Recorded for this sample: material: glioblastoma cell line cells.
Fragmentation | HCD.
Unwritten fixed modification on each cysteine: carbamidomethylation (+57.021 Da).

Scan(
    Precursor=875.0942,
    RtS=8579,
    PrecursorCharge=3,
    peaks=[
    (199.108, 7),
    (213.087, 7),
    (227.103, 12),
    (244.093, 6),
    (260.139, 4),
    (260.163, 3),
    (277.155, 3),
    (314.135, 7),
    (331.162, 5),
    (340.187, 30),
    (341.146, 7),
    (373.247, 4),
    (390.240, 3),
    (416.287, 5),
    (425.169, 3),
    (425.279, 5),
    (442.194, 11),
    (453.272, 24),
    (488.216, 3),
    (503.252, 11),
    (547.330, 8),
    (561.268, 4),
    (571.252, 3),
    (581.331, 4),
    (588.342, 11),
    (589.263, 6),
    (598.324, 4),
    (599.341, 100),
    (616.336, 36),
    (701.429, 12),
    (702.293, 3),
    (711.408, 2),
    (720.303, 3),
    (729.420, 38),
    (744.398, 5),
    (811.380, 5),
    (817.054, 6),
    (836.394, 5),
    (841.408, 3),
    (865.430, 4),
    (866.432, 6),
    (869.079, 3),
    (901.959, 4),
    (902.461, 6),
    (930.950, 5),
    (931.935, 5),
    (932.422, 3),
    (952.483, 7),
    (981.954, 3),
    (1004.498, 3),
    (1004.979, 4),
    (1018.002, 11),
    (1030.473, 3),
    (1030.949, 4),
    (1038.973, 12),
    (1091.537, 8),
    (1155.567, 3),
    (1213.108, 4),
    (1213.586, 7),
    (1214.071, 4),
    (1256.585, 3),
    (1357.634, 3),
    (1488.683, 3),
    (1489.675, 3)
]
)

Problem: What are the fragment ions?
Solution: 416.287: y(4), 547.330: y(5), 744.398: y(13)++, 866.432: y(15)++, 901.959: y(16)++, 952.483: y(17)++, 1018.002: y(18)++, 1091.537: y(19)++, 1155.567: y(20)++, 841.408: y(22)+++, 199.108: b(2), 314.135: b(3), 442.194: b(4), 589.263: b(5), 720.303: b(6), 1038.973: b(18)++, 425.169: b(4)-NH3, 571.252: b(5)-H2O, 702.293: b(6)-H2O, 561.268: a(5), 869.079: p-H2O+++, 341.146: int PDQ, 488.216: int PDQF, 902.461: y(16)++ M+1

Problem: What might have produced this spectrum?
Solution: TPDQFMTADETRNLQNVDMKIGV
Confidence in the match: firm, 99%
Next best: nothing close